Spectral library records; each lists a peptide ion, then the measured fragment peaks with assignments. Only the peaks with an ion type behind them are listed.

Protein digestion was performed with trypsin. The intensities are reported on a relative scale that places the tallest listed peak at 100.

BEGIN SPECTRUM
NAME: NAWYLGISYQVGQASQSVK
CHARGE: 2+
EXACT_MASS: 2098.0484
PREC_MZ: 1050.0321
147.113 [6] [y1] 158.093 [8] [a2] 159.092 [100] [immonium W] 186.087 [14] [b2] 246.181 [4] [y2] 249.160 [4] [int YL-CO] 258.123 [7] [int AW] 277.155 [5] [int YL]
292.129 [4] [int YQ] 322.155 [12] [int WY-CO] 333.214 [10] [y3] 334.176 [5] [int YLG] 344.169 [4] [a3] 350.149 [12] [int WY] 355.137 [8] [b3-NH3] 372.167 [99] [b3]
391.199 [5] [int YQV] 421.189 [6] [int AWY] 461.273 [7] [y4] 463.236 [5] [int WYL] 507.233 [4] [a4] 518.208 [5] [b4-NH3] 535.230 [29] [b4] 548.304 [21] [y5]
619.344 [19] [y6] 620.337 [9] [y6 iso1] 631.290 [4] [b5-NH3] 648.318 [10] [b5] 677.341 [5] [a6] 688.308 [13] [b6-NH3] 705.335 [16] [b6] 747.398 [5] [y7]
801.397 [5] [b7-NH3] 804.420 [50] [y8] 818.420 [8] [b7] 903.488 [28] [y9] 1014.519 [9] [y10-NH3] 1031.550 [14] [y10] 1194.613 [21] [y11] 1264.626 [4] [y12-NH3]
1281.644 [66] [y12] 1394.729 [16] [y13] 1451.748 [59] [y14] 1564.830 [23] [y15] 1727.893 [13] [y16]
END SPECTRUM
Estimated confidence: almost certain, 99%

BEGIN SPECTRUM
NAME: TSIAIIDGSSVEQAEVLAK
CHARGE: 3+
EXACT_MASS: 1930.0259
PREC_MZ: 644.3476
147.113 [100] [y1] 157.133 [28] [int IA-CO] 171.077 [15] [b2-H2O] 185.128 [31] [int IA] 189.086 [28] [b2] 200.140 [20] [y2-H2O] 201.123 [49] [y2-NH3] 218.150 [39] [y2]
229.118 [43] [int ID] 272.161 [20] [int SIA] 284.160 [81] [b3-H2O] 302.171 [40] [b3] 331.234 [25] [y3] 373.207 [46] [b4] 413.237 [24] [int AIID] 430.304 [29] [y4]
486.290 [30] [b5] 599.378 [44] [b6] 630.380 [51] [y6] 758.446 [45] [y7] 887.481 [78] [y8]
END SPECTRUM
Estimated confidence: almost certain, 99%

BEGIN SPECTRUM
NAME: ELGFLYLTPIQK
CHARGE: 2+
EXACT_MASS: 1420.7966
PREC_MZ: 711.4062
101.071 [4] [immonium Q] 102.056 [10] [a1] 120.081 [100] [immonium F] 129.102 [9] [y1-H2O] 130.086 [4] [y1-NH3] 136.076 [30] [immonium Y] 147.113 [11] [y1] 183.150 [14] [int PI-CO]
211.143 [6] [int PI] 215.139 [45] [a2] 225.124 [26] [b2-H2O] 243.134 [15] [b2] 257.160 [12] [y2-H2O] 258.145 [15] [y2-NH3] 275.171 [13] [y2] 277.153 [3] [int LY]
300.155 [6] [b3] 318.182 [5] [int LGF] 339.202 [11] [int PIQ] 429.215 [11] [b4-H2O] 447.224 [4] [b4] 485.307 [66] [y4] 568.341 [4] [y5-H2O] 586.353 [20] [y5]
699.441 [13] [y6] 862.501 [21] [y7] 975.585 [13] [y8]
END SPECTRUM
Estimated confidence: almost certain, 99%